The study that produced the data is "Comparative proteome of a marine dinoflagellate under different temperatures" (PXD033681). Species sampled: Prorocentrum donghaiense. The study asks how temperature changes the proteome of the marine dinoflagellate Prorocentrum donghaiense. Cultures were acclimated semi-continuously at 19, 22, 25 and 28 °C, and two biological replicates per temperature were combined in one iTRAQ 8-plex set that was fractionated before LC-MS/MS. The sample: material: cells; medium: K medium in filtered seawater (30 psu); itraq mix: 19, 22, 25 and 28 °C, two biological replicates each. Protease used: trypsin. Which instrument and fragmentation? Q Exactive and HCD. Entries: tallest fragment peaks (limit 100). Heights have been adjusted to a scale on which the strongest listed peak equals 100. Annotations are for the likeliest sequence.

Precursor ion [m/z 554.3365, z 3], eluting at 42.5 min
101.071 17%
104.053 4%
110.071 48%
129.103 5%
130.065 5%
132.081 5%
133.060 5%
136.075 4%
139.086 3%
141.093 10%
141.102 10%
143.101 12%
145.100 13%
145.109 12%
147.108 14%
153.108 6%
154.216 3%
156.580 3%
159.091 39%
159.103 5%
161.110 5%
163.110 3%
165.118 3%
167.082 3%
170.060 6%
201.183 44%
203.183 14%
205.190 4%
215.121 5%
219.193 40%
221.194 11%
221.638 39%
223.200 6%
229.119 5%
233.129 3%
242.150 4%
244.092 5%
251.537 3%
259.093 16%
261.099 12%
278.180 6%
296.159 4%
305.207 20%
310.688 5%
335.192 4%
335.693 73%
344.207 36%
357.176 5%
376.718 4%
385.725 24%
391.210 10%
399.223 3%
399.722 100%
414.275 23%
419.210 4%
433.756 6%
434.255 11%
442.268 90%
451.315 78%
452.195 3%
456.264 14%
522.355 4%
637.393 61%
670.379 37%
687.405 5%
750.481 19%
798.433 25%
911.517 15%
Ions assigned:
451.315: y1
637.393: y2
750.481: y3
442.268: b1
221.638: b1++
278.180: b2++
670.379: b3
335.693: b3++
798.433: b4
399.722: b4++
911.517: b5
456.264: b5++
310.688: y2-NH3++
391.210: b4-NH3++
414.275: a1
229.119: int ID
242.150: int QL
244.092: int DQ
357.176: int IDQ
101.071: immonium Q
110.071: immonium H
159.091: immonium W
Interpretation: (itraq8)-HIDQLLWK(itraq8) [near certain, 99%]
Modifications: an iTRAQ 8-plex tag on the N-terminus and an iTRAQ 8-plex tag on K8
Formula: C64[13C]14H125N19[15N]2O18
Mass error: -2.7 ppm
Matched intensity: 63%
Cleavages seen: 7 of 7
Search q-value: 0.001
Neutral mass: 1659.988 Da